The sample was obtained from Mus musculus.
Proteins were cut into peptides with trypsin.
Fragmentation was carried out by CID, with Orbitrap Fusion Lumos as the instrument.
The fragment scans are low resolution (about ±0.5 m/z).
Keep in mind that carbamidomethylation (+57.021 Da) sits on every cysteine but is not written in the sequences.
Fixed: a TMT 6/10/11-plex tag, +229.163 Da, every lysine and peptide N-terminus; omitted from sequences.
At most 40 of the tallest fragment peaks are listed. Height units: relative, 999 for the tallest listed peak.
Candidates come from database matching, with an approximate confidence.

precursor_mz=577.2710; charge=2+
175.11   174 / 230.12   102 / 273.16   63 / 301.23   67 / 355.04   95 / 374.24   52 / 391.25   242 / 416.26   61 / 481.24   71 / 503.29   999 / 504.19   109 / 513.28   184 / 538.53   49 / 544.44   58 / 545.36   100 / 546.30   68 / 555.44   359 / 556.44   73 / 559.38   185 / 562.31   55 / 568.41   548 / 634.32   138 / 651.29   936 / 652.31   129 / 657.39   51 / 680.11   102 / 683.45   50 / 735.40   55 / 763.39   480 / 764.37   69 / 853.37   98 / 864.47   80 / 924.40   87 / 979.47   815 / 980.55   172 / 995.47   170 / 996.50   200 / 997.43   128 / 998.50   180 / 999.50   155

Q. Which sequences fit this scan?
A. ASDMETDR [confident]

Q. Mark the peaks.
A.
503.29,b3
651.29,y5
979.47,b7
568.41,precursor-H2O(2+)
763.39,b5
391.25,y3
175.11,y1
980.55,b7 13C
634.32,b4
652.31,y5 13C
504.19,b3 13C
853.37,y7
864.47,b6
764.37,b5 13C
301.23,b1
735.40,a5
374.24,y3-NH3